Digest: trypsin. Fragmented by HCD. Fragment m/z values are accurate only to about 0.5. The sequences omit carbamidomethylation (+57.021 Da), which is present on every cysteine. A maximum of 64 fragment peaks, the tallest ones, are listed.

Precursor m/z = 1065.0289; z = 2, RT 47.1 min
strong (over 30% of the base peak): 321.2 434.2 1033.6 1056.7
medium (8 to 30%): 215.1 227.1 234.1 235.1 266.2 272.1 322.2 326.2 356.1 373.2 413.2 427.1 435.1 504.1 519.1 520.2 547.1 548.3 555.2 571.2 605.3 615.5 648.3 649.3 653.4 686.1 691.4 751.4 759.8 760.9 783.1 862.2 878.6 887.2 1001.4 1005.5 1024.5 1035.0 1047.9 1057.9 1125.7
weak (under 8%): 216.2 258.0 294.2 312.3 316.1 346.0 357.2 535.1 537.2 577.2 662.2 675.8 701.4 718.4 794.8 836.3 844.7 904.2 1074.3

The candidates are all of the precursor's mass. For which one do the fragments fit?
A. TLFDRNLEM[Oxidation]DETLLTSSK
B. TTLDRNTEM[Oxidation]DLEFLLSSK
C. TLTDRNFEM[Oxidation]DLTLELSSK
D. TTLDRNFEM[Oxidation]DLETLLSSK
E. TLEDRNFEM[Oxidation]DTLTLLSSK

The answer is E.

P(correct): 99%
Fragment ions: 234.1 (y2), 321.2 (y3), 434.2 (y4), 547.1 (y5), 648.3 (y6), 862.2 (y8), 215.1 (b2), 1005.5 (b8), 316.1 (a3), 435.1 (y4 13C)